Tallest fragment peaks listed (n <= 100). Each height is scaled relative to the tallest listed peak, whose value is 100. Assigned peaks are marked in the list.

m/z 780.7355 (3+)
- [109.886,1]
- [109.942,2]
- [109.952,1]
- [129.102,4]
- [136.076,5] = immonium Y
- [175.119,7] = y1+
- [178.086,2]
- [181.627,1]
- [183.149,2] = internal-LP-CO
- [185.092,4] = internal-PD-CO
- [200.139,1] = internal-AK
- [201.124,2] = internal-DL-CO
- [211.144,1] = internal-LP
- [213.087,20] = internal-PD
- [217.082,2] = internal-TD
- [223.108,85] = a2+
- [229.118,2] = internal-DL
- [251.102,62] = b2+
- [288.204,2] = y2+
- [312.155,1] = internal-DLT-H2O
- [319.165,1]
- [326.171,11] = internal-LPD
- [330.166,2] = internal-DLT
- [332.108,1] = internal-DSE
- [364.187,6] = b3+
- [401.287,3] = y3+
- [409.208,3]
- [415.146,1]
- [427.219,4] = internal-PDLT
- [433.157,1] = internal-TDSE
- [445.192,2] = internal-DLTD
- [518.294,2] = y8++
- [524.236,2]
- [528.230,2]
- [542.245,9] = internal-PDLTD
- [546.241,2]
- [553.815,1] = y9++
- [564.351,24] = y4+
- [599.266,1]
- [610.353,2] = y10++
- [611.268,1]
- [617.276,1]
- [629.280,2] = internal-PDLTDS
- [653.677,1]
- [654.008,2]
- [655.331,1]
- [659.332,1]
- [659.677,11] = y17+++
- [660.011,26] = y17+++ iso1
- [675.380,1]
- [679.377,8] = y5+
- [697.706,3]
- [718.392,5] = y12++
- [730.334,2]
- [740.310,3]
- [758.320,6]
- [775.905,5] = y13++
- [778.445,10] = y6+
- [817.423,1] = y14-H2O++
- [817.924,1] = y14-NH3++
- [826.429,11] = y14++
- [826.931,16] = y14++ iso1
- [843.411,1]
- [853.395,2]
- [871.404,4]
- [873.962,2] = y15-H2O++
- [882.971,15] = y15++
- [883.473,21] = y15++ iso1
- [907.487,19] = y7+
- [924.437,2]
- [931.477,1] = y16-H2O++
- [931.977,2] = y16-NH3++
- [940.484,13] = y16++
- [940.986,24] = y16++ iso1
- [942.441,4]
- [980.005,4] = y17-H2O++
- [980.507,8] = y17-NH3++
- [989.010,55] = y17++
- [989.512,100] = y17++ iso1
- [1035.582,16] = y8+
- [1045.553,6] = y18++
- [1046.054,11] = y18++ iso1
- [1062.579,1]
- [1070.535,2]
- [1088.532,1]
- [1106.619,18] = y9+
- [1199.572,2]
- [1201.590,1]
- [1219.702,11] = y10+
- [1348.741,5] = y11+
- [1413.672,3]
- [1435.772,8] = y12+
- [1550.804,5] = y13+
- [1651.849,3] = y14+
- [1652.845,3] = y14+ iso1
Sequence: SYLPDLTDSELAKEVDYLIR
Estimated probability: 99%
Not ruled out: none close
Mods: none
Calculated mass: 2339.1897 Da
Error: -2.1 ppm
Share of listed intensity explained: 91%
Precursor neutral mass: 2339.185 Da
Termini: one end was not made by the enzyme

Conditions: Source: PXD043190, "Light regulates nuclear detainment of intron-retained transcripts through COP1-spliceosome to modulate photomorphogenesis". Sampled organism(s): Arabidopsis thaliana. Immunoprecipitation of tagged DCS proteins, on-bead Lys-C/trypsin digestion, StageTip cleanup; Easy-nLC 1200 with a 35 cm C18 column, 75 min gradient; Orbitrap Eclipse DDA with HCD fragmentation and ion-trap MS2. Sample conditions: genotype: DCS2 overexpression (YFP tag); treatment: immunoprecipitation bait DCS2 (YFP tag). The proteins underwent trypsin digestion. Acquired with HCD fragmentation.